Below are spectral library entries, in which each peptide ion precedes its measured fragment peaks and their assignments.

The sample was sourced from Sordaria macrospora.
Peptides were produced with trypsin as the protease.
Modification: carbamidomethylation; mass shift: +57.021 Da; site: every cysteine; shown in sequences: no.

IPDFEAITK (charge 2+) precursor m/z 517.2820
mass=72.080, height=28
mass=74.061, height=34 "T immonium"
mass=79.365, height=11
mass=84.081, height=51 "K-NH3 immonium"
mass=86.097, height=999 "L/I immonium"
mass=98.060, height=16
mass=120.081, height=18 "F immonium"
mass=126.055, height=31
mass=126.431, height=11
mass=126.452, height=12
mass=126.468, height=21
mass=129.102, height=106 "y1-H2O"
mass=130.086, height=62 "y1-NH3"
mass=136.076, height=13
mass=141.101, height=11
mass=147.113, height=171 "y1"
mass=158.093, height=13
mass=169.097, height=16
mass=173.092, height=17
mass=175.118, height=111
mass=183.149, height=124 "a2"
mass=185.092, height=149 "internal PD-CO"
mass=185.165, height=47
mass=199.181, height=50
mass=211.144, height=67 "b2"
mass=213.087, height=307 "internal PD"
mass=227.173, height=15
mass=229.129, height=40
mass=230.150, height=42 "y2-H2O"
mass=248.160, height=197 "y2"
mass=263.104, height=37 "internal DF"
mass=272.161, height=19 "y5-H2O 2+"
mass=277.122, height=13
mass=328.199, height=35
mass=332.160, height=12
mass=343.190, height=12
mass=348.155, height=62 "internal FEA"
mass=360.156, height=69 "internal PDF"
mass=361.244, height=58 "y3"
mass=392.146, height=26 "internal DFE"
mass=432.280, height=118 "y4"
mass=444.281, height=24
mass=451.734, height=58 "y8-H2O 2+"
mass=460.740, height=662 "y8 2+"
mass=463.182, height=91 "internal DFEA"
mass=471.185, height=21
mass=473.283, height=58
mass=489.198, height=73 "internal PDFE"
mass=500.283, height=50
mass=532.244, height=14
mass=542.224, height=27
mass=560.235, height=275 "internal PDFEA"
mass=561.327, height=111 "y5"
mass=645.325, height=47 "a6"
mass=673.322, height=120 "b6"
mass=708.391, height=464 "y6"
mass=756.361, height=16
mass=774.367, height=48
mass=807.398, height=31
mass=821.407, height=27
mass=823.419, height=577 "y7"
mass=902.471, height=15 "y8-H2O"
mass=920.470, height=392 "y8"
mass=921.485, height=31
Assignment confidence: 0.99

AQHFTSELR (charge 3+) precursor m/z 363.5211
mass=80.921, height=43
mass=81.939, height=39
mass=84.045, height=140 "E-H2O immonium"
mass=84.081, height=83
mass=86.097, height=359 "L/I immonium"
mass=100.076, height=88
mass=102.055, height=132 "E immonium"
mass=110.071, height=525 "H immonium"
mass=120.081, height=723 "F immonium"
mass=125.425, height=40
mass=126.447, height=63
mass=126.456, height=78
mass=126.474, height=62
mass=129.102, height=95
mass=141.802, height=39
mass=149.636, height=44
mass=156.114, height=46
mass=158.092, height=94 "y1-NH3"
mass=175.118, height=527 "y1"
mass=183.076, height=71 "b2-NH3"
mass=204.959, height=44
mass=214.854, height=49
mass=217.082, height=78 "internal SE"
mass=220.121, height=131
mass=221.103, height=240
mass=221.127, height=34
mass=248.113, height=122
mass=249.098, height=568
mass=251.862, height=58
mass=257.140, height=68 "internal HF-CO"
mass=266.124, height=45 "internal QH"
mass=271.174, height=77 "y2-NH3"
mass=285.134, height=108 "internal HF"
mass=288.203, height=999 "y2"
mass=301.842, height=117
mass=302.125, height=45
mass=337.160, height=203 "b3"
mass=382.211, height=58
mass=396.165, height=77
mass=399.231, height=165 "y3-H2O"
mass=417.245, height=464 "y3"
mass=486.268, height=89 "y4-H2O"
mass=500.752, height=16
mass=504.279, height=747 "y4"
mass=605.321, height=412 "y5"
mass=734.384, height=114 "y6-H2O"
mass=752.392, height=442 "y6"
mass=999.500, height=188 "y8-H2O"
Assignment confidence: 0.99

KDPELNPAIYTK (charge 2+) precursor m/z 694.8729
mass=101.107, height=63 "a1"
mass=110.071, height=43
mass=115.087, height=28
mass=120.081, height=31
mass=129.102, height=855 "y1-H2O"
mass=130.087, height=70 "y1-NH3"
mass=136.075, height=303 "Y immonium"
mass=147.112, height=152 "y1"
mass=157.134, height=58 "internal AI-CO"
mass=175.118, height=53
mass=181.097, height=78
mass=185.091, height=35 "internal DP-CO"
mass=185.128, height=76 "internal AI"
mass=198.124, height=26
mass=199.107, height=142
mass=209.091, height=149
mass=212.102, height=31 "internal NP"
mass=213.086, height=38 "internal DP"
mass=226.118, height=367 "b2-H2O"
mass=227.102, height=334 "b2-NH3"
mass=230.149, height=56 "y2-H2O"
mass=244.129, height=331 "b2"
mass=248.160, height=273 "y2"
mass=282.181, height=43 "internal PAI"
mass=283.139, height=49 "internal NPA"
mass=292.128, height=57
mass=340.185, height=85 "internal PEL"
mass=342.129, height=95 "internal DPE"
mass=357.214, height=42
mass=367.207, height=40
mass=396.225, height=73 "internal LNPA"
mass=411.223, height=323 "y3"
mass=433.220, height=33 "b8 2+"
mass=445.241, height=35 "internal PAIY"
mass=454.230, height=170 "internal PELN"
mass=455.211, height=48 "internal DPEL"
mass=470.220, height=43 "b4"
mass=524.309, height=110 "y4"
mass=569.253, height=51
mass=573.312, height=246 "y10 2+"
mass=583.307, height=60 "b5"
mass=605.293, height=65
mass=622.318, height=85 "y11-NH3 2+"
mass=680.324, height=70 "b6-NH3"
mass=692.396, height=586 "y6"
mass=697.349, height=113 "b6"
mass=718.369, height=49
mass=735.399, height=148
mass=787.395, height=39
mass=789.411, height=25 "y7-NH3"
mass=806.438, height=316 "y7"
mass=865.441, height=121 "b8"
mass=898.470, height=67
mass=919.520, height=376 "y8"
mass=950.427, height=26
mass=978.521, height=224 "b9"
mass=999.518, height=30
mass=1030.518, height=61
mass=1048.567, height=156 "y9"
mass=1097.506, height=184
mass=1127.600, height=59 "y10-H2O"
mass=1141.578, height=59 "b10"
mass=1145.618, height=999 "y10"
mass=1260.648, height=210 "y11"
Assignment confidence: 0.99